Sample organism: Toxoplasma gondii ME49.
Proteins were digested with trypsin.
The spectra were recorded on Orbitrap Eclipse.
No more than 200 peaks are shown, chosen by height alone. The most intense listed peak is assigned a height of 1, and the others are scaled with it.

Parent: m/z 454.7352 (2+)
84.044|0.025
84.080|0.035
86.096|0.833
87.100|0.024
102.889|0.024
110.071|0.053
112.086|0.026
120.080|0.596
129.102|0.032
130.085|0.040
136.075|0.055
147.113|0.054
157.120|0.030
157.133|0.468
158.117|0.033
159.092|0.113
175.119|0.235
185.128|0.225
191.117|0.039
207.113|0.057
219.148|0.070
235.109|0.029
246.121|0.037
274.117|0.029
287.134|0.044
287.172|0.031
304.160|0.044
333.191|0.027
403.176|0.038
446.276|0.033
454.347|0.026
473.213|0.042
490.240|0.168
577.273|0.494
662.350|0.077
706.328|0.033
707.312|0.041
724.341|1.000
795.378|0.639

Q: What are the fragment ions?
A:
175.119: y1 +R
304.160: y2 +E
490.240: y3 +W
577.273: y4 +S
724.341: y5 +F
795.378: y6 +A
185.128: b2 +LA
287.134: y2-NH3
473.213: y3-NH3
706.328: y5-H2O
707.312: y5-NH3
157.133: a2
207.113: internal-FS-CO
235.109: internal-FS
246.121: internal-SW-CO
274.117: internal-SW
84.044: E-H2O immonium
86.096: L/I immonium
112.086: R-NH3 immonium
120.080: F immonium
159.092: W immonium
87.100: L/I immonium M+1

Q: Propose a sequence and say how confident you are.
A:
* LAFSWER (prob. 99%)

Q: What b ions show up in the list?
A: b2.

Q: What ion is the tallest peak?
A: The ion y5 gives the peak at m/z 724.341; it corresponds to the last 5 residues (FSWER), charge 1+.